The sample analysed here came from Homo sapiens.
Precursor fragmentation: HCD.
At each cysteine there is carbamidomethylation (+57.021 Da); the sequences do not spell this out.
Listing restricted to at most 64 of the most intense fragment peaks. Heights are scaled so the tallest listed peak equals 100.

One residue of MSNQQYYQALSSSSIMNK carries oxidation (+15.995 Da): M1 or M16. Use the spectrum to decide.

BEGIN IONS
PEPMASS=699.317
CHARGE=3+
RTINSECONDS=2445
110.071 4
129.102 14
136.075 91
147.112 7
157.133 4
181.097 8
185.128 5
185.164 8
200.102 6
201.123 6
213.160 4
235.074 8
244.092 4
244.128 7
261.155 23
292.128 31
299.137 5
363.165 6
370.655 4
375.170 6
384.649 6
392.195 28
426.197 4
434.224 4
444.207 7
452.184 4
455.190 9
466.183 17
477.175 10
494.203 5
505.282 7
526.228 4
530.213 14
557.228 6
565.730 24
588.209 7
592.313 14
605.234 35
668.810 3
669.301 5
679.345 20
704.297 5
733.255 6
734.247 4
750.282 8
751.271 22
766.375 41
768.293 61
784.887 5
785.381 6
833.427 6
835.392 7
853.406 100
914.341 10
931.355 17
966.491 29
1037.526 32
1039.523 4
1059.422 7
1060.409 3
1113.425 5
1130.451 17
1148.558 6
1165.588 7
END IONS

A fit to y7 at 766.375, b6 at 768.293 and y8 at 853.406 is obtained with M1 and not with M16. M[Oxidation]SNQQYYQALSSSSIMNK, modified at M1.

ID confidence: 99%
Explained peaks:
129.10,y1-H2O
136.08,Y immonium
147.11,y1
157.13,internal AL-CO
185.13,internal AL
200.10,internal QA
201.12,internal LS
235.07,b2
244.13,y2-NH3
261.16,y2
292.13,internal QY
363.17,internal YQA
375.17,y3-NH3
392.20,y3
455.19,internal QYY
477.18,b4
505.28,y4
526.23,internal YYQA
588.21,b5-NH3
592.31,y5
605.23,b5
679.35,y6
704.30,b6-CH4SO
750.28,b6-H2O
751.27,b6-NH3
766.38,y7
768.29,b6
835.39,y8-H2O
853.41,y8
914.34,b7-NH3
931.36,b7
966.49,y9
1037.53,y10
1059.42,b8
1113.43,b9-NH3
1130.45,b9
1148.56,y11-NH3
1165.59,y11